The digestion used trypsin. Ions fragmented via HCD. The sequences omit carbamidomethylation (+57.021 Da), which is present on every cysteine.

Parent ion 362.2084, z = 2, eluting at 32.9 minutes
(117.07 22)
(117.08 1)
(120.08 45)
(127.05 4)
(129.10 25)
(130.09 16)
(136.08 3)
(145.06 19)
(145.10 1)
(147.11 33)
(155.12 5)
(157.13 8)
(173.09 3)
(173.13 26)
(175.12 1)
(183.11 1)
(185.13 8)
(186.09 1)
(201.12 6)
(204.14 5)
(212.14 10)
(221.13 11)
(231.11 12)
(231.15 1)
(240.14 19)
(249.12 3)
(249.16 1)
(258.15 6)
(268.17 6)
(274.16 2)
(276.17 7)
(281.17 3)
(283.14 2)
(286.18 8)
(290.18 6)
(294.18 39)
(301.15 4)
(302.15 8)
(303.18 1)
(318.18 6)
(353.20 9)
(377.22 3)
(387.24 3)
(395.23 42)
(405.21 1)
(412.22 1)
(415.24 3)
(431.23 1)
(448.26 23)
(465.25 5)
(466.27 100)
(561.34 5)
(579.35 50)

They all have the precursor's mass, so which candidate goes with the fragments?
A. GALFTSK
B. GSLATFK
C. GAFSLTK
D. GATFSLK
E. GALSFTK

B: GSLATFK.

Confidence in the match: 99%
Peak assignments: y1 (147.11) | y2 (294.18) | y3 (395.23) | y4 (466.27) | y5 (579.35) | y5^2 (290.18) | b2 (145.06) | b3 (258.15) | y1-H2O (129.10) | y1-NH3 (130.09) | y2-H2O (276.17) | y3-H2O (377.22) | y4-H2O (448.26) | y5-H2O (561.34) | y5-H2O^2 (281.17) | b2-H2O (127.05) | b3-H2O (240.14) | b5-H2O (412.22) | a2 (117.07) | p-H2O^2 (353.20) | internal AT-CO (145.10) | internal LA-CO (157.13) | internal AT (173.09) | internal SL-CO (173.13) | internal SL-H2O (183.11) | internal LA (185.13) | internal SL (201.12) | internal TF-CO (221.13) | internal TF-H2O (231.11) | internal TF (249.12) | internal LAT-H2O (268.17) | internal LAT (286.18) | immonium F (120.08)